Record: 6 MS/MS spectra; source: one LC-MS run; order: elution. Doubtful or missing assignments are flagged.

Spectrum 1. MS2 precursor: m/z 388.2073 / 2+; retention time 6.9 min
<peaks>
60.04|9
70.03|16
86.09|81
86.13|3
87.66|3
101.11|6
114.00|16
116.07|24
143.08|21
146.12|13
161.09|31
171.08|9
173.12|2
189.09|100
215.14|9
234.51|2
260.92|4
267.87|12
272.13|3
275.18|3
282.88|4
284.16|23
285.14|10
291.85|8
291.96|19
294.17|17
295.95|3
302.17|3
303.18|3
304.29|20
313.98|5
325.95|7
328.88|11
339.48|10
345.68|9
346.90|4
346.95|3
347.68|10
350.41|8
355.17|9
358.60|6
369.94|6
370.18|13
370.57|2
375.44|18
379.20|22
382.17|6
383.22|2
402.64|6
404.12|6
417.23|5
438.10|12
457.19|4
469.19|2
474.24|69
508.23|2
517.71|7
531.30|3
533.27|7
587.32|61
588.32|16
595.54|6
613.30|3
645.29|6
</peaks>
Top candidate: STIGNAGR
Confidence: likely, 80%
Measured neutral mass: 774.400 Da
Fragment assignments:
ion	m/z
a1	60.04
imm L/I	86.09
a2	161.09
b2-H2O	171.08
b2	189.09
b3-H2O	284.16
y6^2+	294.17
b3	302.17
prec-H2O^2+	379.20
y4	417.23
y5	474.24
y6	587.32

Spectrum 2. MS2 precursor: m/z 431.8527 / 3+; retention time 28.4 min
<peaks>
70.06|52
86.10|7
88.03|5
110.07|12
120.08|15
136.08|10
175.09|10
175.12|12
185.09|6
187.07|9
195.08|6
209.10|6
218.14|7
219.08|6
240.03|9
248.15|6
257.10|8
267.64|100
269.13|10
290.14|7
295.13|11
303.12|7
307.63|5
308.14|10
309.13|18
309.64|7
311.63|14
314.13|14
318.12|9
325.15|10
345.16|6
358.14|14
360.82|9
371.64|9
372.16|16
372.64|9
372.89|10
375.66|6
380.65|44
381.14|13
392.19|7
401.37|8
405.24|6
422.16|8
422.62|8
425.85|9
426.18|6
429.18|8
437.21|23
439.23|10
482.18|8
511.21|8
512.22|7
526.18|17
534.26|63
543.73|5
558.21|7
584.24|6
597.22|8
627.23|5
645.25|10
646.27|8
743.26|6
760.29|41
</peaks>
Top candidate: YAHGESDPFDR
Confidence: near certain, 99%
Measured neutral mass: 1292.536 Da
Residues the ladder does not order: Y1-H3, G4-S6
Fragment assignments:
ion	m/z
imm P	70.06
imm H	110.07
imm F	120.08
imm Y	136.08
y1	175.12
HG internal	195.08
AH internal	209.10
y4^2+	267.64
y2	290.14
b6-H2O^2+	314.13
y5^2+	325.15
b7-H2O^2+	371.64
b3	372.16
b7^2+	380.65
prec-H2O^3+	425.85
prec-NH3^3+	426.18
b8^2+	429.18
y3	437.21
y4	534.26
b6	645.25
b7	760.29

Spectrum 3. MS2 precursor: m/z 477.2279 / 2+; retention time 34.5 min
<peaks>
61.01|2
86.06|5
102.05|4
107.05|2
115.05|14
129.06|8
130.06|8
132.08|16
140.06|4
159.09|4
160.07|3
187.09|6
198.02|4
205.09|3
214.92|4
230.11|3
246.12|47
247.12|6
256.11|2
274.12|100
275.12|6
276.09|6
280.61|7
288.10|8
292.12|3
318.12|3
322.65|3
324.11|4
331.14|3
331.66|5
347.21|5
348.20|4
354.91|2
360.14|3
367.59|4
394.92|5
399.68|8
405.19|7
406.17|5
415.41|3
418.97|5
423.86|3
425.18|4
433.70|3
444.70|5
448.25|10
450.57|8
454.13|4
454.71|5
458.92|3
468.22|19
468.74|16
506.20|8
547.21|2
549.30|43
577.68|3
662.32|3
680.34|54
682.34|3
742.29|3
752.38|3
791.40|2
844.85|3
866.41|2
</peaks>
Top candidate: SWMTTATR
Confidence: very likely, 95%
Measured neutral mass: 952.441 Da
Residues the ladder does not order: T5-R8
Fragment assignments:
ion	m/z
a2	246.12
b2-H2O	256.11
b2	274.12
y4	448.25
prec-H2O^2+	468.22
b4	506.20
y5	549.30
y6-H2O	662.32
y6	680.34
y7	866.41

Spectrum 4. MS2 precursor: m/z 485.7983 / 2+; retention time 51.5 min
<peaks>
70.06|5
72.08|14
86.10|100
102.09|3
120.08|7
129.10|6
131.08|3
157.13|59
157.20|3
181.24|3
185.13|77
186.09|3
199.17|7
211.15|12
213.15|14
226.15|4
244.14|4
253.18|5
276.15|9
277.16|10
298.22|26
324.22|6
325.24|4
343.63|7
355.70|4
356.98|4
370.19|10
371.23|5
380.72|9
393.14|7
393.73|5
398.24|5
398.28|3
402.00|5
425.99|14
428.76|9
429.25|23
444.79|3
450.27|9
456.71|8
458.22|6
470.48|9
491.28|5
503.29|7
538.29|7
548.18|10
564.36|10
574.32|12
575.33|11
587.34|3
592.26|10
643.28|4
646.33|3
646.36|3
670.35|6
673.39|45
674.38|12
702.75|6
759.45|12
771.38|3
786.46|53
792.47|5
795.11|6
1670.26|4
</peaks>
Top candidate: AIIVANLEK
Confidence: near certain, 99%
Measured neutral mass: 969.582 Da
Residues the ladder does not order: A1-I2, N6-L7, E8-K9
Fragment assignments:
ion	m/z
imm V	72.08
imm L/I	86.10
y1-H2O	129.10
a2	157.13
b2	185.13
AN internal	186.09
y2	276.15
b3	298.22
y3-H2O	371.23
y7^2+	393.73
IVAN internal	398.24
y4	503.29
y5	574.32
y6	673.39
y7	786.46

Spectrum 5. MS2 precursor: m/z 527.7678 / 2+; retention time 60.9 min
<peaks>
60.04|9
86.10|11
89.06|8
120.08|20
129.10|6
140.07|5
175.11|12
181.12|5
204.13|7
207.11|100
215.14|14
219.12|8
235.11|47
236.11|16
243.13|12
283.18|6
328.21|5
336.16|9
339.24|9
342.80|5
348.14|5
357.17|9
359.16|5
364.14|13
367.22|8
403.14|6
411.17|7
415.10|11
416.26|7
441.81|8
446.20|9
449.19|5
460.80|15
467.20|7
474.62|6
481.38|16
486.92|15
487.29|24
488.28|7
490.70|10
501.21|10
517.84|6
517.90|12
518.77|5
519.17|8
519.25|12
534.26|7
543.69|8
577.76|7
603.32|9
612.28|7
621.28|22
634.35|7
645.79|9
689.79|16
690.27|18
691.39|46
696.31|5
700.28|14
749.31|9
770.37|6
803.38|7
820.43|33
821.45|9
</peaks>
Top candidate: SFEGFAQLR
Confidence: very likely, 90%
Measured neutral mass: 1053.521 Da
Residues the ladder does not order: S1-F2, G4-R9
Fragment assignments:
ion	m/z
a1	60.04
imm L/I	86.10
a2	207.11
b2	235.11
a3	336.16
prec-NH3^2+	519.25
y6	691.39
y7	820.43

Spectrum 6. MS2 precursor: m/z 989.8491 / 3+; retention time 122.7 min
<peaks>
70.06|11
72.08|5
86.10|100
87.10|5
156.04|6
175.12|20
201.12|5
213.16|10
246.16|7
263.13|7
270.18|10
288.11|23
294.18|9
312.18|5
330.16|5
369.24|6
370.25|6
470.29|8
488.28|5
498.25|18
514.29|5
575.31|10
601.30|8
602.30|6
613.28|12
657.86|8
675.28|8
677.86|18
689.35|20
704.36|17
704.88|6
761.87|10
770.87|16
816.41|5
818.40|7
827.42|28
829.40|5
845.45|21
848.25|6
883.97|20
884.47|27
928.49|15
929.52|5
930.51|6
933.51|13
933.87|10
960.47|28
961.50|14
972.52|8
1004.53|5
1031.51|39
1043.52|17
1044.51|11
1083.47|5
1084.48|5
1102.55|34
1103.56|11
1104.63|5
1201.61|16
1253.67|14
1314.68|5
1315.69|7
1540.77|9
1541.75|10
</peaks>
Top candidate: IVGVTTDELDPITADIIVAADGVNSELAR
Confidence: near certain, 99%
Measured neutral mass: 2966.525 Da
Residues the ladder does not order: I1-V2, V4-L9, P11-I12, T13-D15, G22-V23, E26-L27
Fragment assignments:
ion	m/z
imm P	70.06
imm V	72.08
imm L/I	86.10
y1	175.12
b2	213.16
y2	246.16
b3	270.18
y4	488.28
PITAD internal	498.25
y5	575.31
y12^2+	601.30
y13^2+	657.86
y6	689.35
y8-H2O	827.42
y8	845.45
b9	928.49
y9	960.47
y10	1031.51
b10	1043.52
y11	1102.55
y12	1201.61
b12	1253.67
y13	1314.68
y13 isotope	1315.69
b15	1540.77

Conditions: The origin of the sample is Haloferax mediterranei ATCC 33500. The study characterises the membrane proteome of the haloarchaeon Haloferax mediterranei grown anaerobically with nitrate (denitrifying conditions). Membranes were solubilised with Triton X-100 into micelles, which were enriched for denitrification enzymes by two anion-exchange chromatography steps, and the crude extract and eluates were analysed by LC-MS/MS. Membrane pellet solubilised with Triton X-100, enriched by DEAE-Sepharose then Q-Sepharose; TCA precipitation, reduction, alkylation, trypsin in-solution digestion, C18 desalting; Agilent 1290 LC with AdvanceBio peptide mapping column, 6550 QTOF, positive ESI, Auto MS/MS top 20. Recorded for this sample: strain: R-4 (ATCC 33500); material: membrane fraction (detergent micelles); genotype: wild type; treatment: anaerobic with 50 mM nitrate (denitrifying); time: 6 days anaerobic incubation; medium: 20% salt water with 0.5% yeast extract; extract: Triton X-100 solubilised membrane proteins; method: reversed-phase peptide LC, positive ESI QTOF, Auto MS/MS. Digestion of the proteins employed trypsin. The fragmentation method was CID.